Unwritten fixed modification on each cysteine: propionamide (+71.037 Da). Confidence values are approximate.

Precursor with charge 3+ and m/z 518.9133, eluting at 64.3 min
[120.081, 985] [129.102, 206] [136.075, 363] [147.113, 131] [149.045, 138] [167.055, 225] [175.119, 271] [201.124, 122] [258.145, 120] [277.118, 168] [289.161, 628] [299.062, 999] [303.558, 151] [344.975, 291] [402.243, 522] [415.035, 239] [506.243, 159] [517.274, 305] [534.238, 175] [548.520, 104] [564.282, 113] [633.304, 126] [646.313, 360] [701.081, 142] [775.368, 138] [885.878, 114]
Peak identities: 175.119 -> y_1 | 289.161 -> y_3 | 402.243 -> y_4 | 517.274 -> y_5 | 646.313 -> y_6 | 775.368 -> y_7 | 201.124 -> b_2 | 534.238 -> b_4 | 633.304 -> b_5 | 506.243 -> a_4 | 277.118 -> internal FE | 120.081 -> Imm-F
Match: VTM(ox)WVFEEDIGGR (prob. 0.99)
Precursor mass error: -0.2 ppm | Explained intensity: 54% | Backbone bonds with an ion: 9 of 12 | Protein match: Glycerol-3-phosphate dehydrogenase [NAD(+)], cytoplasmic (GPD1, Q5EA88) | Location: 36-48 | Stretches of unproven order: V1-T2, M3-W4

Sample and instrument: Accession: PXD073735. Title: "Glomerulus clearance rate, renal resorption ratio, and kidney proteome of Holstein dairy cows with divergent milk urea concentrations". The sample was taken from Bos taurus. The sample: strain: German Holstein; material: kidney cortex and medulla; medium: total mixed ration, 15% crude protein. Enzyme used for proteolysis: trypsin. Data were collected on Q Exactive HF.